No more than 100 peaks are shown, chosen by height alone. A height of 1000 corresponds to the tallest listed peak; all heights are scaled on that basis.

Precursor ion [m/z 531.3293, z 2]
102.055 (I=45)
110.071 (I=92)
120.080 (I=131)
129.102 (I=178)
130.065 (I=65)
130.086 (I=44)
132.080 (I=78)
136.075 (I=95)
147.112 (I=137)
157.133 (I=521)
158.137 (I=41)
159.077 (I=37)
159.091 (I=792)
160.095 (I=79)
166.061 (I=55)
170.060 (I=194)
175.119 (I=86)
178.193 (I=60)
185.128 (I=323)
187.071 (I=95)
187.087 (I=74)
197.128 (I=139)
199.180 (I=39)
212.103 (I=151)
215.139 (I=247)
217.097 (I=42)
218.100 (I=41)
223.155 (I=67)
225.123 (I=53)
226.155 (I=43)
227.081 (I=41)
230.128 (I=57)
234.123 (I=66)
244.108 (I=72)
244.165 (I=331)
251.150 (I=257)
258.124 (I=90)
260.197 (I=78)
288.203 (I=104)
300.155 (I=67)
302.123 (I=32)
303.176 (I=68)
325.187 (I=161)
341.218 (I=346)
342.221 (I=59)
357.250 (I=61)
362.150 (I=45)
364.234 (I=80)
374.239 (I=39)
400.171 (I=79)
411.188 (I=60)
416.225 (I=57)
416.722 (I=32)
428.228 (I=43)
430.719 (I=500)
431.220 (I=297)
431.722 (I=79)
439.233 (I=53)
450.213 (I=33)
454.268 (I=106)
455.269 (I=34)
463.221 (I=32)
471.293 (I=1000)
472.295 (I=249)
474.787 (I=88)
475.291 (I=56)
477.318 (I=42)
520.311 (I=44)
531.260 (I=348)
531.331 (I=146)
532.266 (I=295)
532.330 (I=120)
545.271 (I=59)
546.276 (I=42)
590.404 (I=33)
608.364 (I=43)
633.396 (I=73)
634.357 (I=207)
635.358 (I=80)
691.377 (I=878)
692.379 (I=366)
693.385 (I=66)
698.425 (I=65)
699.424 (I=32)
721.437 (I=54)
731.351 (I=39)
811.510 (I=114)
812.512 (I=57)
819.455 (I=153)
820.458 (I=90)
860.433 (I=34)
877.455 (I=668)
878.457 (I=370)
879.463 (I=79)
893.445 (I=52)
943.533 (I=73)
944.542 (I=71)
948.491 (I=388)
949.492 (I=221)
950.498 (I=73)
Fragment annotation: y1 (147.112) | y2 (244.165) | y3 (341.218) | y6 (698.425) | y7 (811.510) | y8^2+ (474.787) | b2 (251.150) | b3 (364.234) | b4 (477.318) | b5 (590.404) | b6 (721.437) | y1-H2O (129.102) | y1-NH3 (130.086) | y2-H2O (226.155) | a2 (223.155) | p^2+ (531.331) | immonium H (110.071) | y3 isotope (342.221) | y8^2+ isotope (475.291) | y6 isotope (699.424) | y7 isotope (812.512)
Candidate: LHLLLMPPK
Confidence in the match: 0.90
Mods: none
Calculated monoisotopic mass: 1060.6467 Da
Intensity explained: 16%
Backbone bonds with an ion: 8 of 8
Protein: Anion exchange protein 2 (SLC4A2, P04920)
Location: 1139-1147
Neutral mass: 1060.644 Da
Residues whose order the peaks leave open: none
Looks chimeric with: EIGELYLPK, charge 2, m/z 531.30; its peaks: b3 (300.155) | y3 (357.250) | y4 (520.311) | y5 (633.396) | y7 (819.455)

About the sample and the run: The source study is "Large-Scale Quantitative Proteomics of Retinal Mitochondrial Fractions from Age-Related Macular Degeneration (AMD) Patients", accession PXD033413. Organism: Homo sapiens. The sample: material: retinal pigment epithelium, organelle-enriched fraction; clinical group: early AMD (Minnesota Grading System stage 2). Digest: trypsin. Instrument of acquisition: Orbitrap Fusion Lumos.